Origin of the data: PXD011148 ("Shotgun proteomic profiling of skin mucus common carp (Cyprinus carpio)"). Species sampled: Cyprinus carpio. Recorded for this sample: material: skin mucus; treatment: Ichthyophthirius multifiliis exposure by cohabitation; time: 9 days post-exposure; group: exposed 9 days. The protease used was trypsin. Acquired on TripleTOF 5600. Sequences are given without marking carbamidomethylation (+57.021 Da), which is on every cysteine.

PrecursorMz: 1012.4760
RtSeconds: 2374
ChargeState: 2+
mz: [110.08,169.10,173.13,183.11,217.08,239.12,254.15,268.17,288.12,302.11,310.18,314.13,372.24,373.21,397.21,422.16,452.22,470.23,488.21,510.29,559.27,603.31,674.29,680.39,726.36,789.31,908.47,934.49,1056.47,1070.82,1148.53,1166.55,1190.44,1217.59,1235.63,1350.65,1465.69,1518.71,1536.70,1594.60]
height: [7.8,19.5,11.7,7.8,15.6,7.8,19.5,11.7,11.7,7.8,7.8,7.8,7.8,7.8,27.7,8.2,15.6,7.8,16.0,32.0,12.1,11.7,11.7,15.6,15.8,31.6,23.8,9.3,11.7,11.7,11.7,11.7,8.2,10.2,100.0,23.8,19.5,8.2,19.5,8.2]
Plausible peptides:
- VTATDADDPETNNGIISYK, probability 0.99
Calculated mass: 2022.9382 Da
Precursor error: -0.4 ppm
Explained intensity: 63%
Backbone bonds with an ion: 10 of 18
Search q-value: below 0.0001
Source protein: Cadherin-1 (LOC109104773, A0A9R0A3S1)
Location: 292-310
Residues the ladder does not order: V1-T4, P9-T11, G14-I15, Y18-K19
Annotation: a2 (173.13) | b2-H2O (183.11) | b3-H2O (254.15) | int(ATD) (288.12) | y2 (310.18) | b4 (373.21) | y3 (397.21) | b5-H2O (470.23) | y4 (510.29) | b6 (559.27) | b7 (674.29) | y6 (680.39) | b8 (789.31) | y8 (908.47) | y11 (1235.63) | y12 (1350.65) | y13 (1465.69) | y14-H2O (1518.71) | y14 (1536.70)